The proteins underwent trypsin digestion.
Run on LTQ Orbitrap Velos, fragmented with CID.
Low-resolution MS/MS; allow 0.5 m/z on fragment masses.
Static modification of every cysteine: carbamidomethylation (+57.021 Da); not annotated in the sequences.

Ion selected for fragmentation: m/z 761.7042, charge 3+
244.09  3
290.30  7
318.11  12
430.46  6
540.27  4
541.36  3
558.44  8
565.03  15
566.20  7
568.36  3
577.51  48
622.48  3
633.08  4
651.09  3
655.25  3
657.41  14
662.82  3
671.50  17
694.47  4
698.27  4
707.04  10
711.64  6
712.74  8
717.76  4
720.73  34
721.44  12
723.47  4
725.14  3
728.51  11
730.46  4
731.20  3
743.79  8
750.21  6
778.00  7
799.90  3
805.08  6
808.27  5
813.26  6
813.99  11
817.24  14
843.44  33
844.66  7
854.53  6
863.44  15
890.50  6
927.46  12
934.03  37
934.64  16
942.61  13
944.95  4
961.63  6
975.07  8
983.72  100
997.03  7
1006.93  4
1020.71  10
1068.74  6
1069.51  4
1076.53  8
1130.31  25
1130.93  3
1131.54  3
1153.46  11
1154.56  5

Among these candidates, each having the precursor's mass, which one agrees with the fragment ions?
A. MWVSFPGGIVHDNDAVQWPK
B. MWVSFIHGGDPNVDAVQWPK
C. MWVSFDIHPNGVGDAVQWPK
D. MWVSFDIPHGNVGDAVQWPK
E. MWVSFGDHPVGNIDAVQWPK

B; MWVSFIHGGDPNVDAVQWPK. Matched b and y ions by option: 24 for A, 26 for B, 20 for C, 20 for D and 22 for E.

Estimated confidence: high
Assignments: y2 244.09 | b2 318.11 | y4-H2O 540.27 | y4 558.44 | y10 2+ 577.51 | y5 657.41 | b12 2+ 671.50 | b13 2+ 720.73 | y6 728.51 | b15 2+ 813.99 | y15 2+ 817.24 | y7 843.44 | b16 2+ 863.44 | y16 2+ 890.50 | b17 2+ 927.46 | y17 2+ 934.03 | y8 942.61 | y18 2+ 983.72 | b18 2+ 1020.71 | y19 2+ 1076.53 | b10 1130.31 | y10 1153.46 | y10 isotope 1154.56